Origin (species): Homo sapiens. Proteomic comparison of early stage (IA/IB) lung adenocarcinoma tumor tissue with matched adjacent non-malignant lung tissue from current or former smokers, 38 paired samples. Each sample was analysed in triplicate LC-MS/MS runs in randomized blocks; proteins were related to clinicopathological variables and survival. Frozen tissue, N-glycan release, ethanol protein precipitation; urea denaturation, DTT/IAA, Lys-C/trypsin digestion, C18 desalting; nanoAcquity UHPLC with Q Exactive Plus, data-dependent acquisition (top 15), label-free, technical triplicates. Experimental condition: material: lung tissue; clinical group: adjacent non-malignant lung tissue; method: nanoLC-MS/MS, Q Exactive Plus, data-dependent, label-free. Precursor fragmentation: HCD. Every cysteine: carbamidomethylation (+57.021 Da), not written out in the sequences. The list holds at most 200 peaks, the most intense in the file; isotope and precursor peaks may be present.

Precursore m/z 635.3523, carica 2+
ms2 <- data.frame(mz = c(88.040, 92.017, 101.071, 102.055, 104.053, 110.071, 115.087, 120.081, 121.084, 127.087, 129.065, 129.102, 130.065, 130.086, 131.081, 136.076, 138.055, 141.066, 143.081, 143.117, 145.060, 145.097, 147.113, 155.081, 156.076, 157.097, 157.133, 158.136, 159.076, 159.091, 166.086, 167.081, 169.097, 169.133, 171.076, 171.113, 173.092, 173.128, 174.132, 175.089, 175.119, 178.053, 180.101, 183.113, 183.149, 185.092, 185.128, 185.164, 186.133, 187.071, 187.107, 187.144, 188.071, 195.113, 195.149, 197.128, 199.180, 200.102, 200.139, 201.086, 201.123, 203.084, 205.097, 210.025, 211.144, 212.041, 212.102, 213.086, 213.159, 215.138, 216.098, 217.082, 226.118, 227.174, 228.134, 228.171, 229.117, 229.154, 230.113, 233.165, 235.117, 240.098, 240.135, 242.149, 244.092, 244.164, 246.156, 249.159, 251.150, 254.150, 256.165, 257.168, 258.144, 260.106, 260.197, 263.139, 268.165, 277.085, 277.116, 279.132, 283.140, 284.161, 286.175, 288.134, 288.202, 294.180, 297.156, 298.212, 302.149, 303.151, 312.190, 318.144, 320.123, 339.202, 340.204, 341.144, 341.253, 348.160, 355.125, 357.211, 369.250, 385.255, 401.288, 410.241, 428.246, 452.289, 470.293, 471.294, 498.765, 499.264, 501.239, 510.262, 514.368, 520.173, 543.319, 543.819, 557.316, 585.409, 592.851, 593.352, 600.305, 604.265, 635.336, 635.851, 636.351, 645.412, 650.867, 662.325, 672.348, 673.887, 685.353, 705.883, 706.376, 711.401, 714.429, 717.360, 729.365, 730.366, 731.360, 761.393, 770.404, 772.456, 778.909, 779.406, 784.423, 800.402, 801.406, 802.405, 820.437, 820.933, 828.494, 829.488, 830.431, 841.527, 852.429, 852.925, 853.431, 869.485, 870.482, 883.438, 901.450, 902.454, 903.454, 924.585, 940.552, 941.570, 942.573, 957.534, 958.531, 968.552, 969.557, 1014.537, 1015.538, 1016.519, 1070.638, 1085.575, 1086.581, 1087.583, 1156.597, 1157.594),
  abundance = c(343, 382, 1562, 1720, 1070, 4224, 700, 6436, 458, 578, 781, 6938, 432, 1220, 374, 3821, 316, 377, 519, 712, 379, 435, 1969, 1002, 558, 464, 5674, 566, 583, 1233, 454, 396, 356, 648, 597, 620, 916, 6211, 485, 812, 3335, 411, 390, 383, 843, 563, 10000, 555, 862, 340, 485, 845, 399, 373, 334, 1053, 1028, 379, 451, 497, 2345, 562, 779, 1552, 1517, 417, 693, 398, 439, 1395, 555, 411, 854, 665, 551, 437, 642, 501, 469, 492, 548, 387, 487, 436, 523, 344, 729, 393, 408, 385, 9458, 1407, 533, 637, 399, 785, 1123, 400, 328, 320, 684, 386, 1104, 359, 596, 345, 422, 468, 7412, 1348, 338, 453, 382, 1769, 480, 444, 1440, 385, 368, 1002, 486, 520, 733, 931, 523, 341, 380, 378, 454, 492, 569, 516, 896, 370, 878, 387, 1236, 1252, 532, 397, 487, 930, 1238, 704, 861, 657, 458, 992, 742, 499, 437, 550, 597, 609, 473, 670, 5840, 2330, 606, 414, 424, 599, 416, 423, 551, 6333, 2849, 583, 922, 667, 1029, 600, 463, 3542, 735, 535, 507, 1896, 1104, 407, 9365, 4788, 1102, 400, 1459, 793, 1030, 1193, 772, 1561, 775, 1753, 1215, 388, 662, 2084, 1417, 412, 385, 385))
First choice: LAALTAGDRVPW, almost certain
Chemical formula: C58H92N16O16; Calculated monoisotopic mass: 1268.6877 Da; Bonds covered: 11 of 11; Neutral mass: 1268.690 Da; Order taken from the database: none
Ions assigned: b2 at 185.128 | b3 at 256.165 | y8 at 901.450 | y2 at 302.149 | y7 at 800.402 | y6 at 729.365 | a2 at 157.133 | y8+i at 902.454 | y7+i at 801.406 | y6+i at 730.366 | y10 at 1085.575 | b9 at 869.485 | y9 at 1014.537 | b10 at 968.552 | a10 at 940.552 | a4 at 341.253 | y10+i at 1086.581 | b3+i at 257.168 | y2+i at 303.151 | y4 at 557.316 | immonium W at 159.091 | y9+i at 1015.538 | int ALT-H2O at 268.165 | int ALT at 286.175 | b9+i at 870.482 | y8+2i at 903.454 | int AALT at 357.211 | b2+i at 186.133 | y1 at 205.097 | b10+i at 969.557 | y5 at 672.348 | int TAG-H2O at 212.102 | y7+2i at 802.405 | a2+i at 158.136 | int AGD at 244.092 | y9-NH3^2 at 499.264 | b4 at 369.250 | int TAG at 230.113 | y9-H2O^2 at 498.765 | a3 at 228.171 | y10+2i at 1087.583 | y8-H2O at 883.438 | y11+i at 1157.594 | y11 at 1156.597 | b5 at 470.293 | immonium D at 88.040 | b5-H2O at 452.289